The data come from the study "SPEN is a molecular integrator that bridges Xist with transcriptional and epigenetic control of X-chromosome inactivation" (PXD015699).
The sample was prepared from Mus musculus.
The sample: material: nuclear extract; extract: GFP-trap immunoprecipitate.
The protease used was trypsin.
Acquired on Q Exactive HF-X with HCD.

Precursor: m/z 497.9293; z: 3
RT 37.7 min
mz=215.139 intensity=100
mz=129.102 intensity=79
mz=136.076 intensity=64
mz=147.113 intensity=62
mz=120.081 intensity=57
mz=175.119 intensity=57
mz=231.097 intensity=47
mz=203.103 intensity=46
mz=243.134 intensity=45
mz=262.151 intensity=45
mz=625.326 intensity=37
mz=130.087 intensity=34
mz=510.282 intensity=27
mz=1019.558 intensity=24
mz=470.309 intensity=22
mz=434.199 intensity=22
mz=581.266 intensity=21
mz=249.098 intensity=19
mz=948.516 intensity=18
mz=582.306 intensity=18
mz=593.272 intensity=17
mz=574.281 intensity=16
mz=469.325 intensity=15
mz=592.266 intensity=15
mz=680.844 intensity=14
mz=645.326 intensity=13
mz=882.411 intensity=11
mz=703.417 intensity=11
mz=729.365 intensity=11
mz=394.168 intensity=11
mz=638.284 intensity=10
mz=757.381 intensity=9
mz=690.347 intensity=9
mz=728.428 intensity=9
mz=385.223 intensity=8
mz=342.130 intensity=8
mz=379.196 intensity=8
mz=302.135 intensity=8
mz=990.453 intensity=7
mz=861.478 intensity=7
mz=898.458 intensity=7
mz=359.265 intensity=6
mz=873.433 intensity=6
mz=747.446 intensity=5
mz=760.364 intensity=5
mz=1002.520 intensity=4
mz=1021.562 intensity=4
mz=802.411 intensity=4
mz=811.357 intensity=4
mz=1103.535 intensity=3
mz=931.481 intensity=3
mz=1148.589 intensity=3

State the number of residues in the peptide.
Residue count: 13.

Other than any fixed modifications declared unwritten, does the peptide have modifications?
Modifications to report: none.

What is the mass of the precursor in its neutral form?
1490.766 Da, which is the difference m/z − 1.00728 multiplied by 3.

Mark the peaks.
ion	m/z
y1	147.113
y3	359.265
y6	747.446
y7	861.478
y8	948.516
y9	1019.558
y9++	510.282
y10	1148.589
y11++	625.326
b2	243.134
y1-H2O	129.102
y1-NH3	130.087
y8-NH3	931.481
y9-NH3	1002.520
y12-H2O++	680.844
a2	215.139
internal TEA	302.135

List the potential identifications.
LETEASNMKEVLK
Assignment confidence: 99%

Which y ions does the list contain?
y1, y3, y6, y7, y8, y9, y10 and y11.

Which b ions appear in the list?
b2.